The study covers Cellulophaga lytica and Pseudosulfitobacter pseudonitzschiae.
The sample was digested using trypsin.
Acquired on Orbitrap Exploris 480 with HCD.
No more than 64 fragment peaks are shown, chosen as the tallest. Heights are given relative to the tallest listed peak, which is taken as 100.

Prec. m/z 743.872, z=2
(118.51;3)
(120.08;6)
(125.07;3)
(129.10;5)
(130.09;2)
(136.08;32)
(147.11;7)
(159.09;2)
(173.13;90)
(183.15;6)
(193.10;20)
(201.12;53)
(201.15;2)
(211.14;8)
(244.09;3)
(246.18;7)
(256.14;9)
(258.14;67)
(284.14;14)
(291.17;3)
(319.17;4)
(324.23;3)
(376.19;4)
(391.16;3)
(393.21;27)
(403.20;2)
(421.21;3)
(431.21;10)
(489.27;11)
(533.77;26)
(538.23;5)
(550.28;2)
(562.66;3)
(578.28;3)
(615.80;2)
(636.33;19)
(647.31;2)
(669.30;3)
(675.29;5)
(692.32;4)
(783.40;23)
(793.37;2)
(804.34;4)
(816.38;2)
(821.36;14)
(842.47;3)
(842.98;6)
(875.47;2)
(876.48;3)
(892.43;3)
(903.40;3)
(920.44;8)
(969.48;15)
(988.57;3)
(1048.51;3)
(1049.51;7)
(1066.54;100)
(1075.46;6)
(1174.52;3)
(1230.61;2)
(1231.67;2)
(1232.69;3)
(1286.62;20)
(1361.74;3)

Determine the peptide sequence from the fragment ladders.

The precursor sits at m/z 743.872 with charge 2+, so the neutral mass is 1485.729 Da.

y ladder as read from the C-terminus, with water plus a proton (19.018) as the base:
y1 147.11: +128.09 = K
y2 246.18: +99.07 = V
y4 489.27: +243.09 = a gap consistent with D + Q, or E + N, or G + W
y5 636.33: +147.06 = F
y6 783.40: +147.07 = F
y7 969.48: +186.08 = W
y8 1066.54: +97.06 = P
y10 1286.62: +220.08 = a gap consistent with G + Y
Step from the final y ion to the whole peptide (MH+): 200.12 = a gap consistent with L/I + S, or T + V

b ladder from the N-terminus, baseline proton = 1.007:
b2 201.12: +200.11 = a gap consistent with L/I + S, or T + V
b3 258.14: +57.02 = G
b4 421.21: +163.07 = Y

The steps fix <200.11>GYPWFF<243.09>VK, where a mass stands for residues that they leave open.

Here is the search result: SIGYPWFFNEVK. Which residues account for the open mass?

Gap 200.11 -> SI (200.116)
Gap 243.09 -> NE (243.086)
Calculated mass 1485.729 Da; observed 1485.729 Da.

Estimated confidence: near certain
Annotated peaks:
immonium F: 120.08
y1-H2O: 129.10
y1-NH3: 130.09
immonium Y: 136.08
y1: 147.11
immonium W: 159.09
a2: 173.13
b2: 201.12
internal NE: 244.09
y2: 246.18
internal PW-CO: 256.14
b3: 258.14
internal PW: 284.14
internal FNE: 391.16
a4: 393.21
b4-H2O: 403.20
b4: 421.21
internal PWF: 431.21
y4: 489.27
y8²⁺: 533.77
internal FFNE: 538.23
internal PWFF: 578.28
y5: 636.33
internal PWFFN: 692.32
y6: 783.40
internal PWFFNE: 821.36
y7: 969.48
y8-NH3: 1049.51
y8: 1066.54
y10: 1286.62